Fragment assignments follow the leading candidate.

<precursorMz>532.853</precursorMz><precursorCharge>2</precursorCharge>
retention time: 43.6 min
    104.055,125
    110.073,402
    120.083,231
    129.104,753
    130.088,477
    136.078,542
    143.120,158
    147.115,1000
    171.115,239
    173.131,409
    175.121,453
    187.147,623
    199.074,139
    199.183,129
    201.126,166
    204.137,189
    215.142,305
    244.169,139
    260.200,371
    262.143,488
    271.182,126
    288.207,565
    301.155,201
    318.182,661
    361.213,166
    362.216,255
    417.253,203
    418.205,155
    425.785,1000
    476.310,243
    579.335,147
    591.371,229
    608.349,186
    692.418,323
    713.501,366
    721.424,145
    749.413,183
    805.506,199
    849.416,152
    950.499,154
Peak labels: 147.12: y1; 425.79: y8^2; 129.10: y1-H2O; 187.15: a2; 130.09: y1-NH3; 110.07: Imm-H; 260.20: y2; 713.50: y7; 692.42: b7; 215.14: b2; 476.31: y9^2; 171.12: internal GL; 805.51: b8; 143.12: internal GL-CO; 579.34: b6
First choice: LTHGGLLIIK [very strong, 99%]
Modifications: none
Elemental formula: C50H89N13O12
Backbone bonds with an ion: 7 of 9
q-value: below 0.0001
Measured neutral mass: 1063.691 Da

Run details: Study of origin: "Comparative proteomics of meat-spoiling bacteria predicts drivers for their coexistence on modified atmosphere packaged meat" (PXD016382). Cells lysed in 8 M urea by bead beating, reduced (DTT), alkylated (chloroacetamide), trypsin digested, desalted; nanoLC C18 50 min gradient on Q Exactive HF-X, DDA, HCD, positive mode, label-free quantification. Recorded for this sample: material: bacterial cells; medium: meat simulation medium; time: exponential growth phase. The protease used was trypsin. Spectra were acquired by HCD fragmentation; the instrument was Q Exactive HF-X.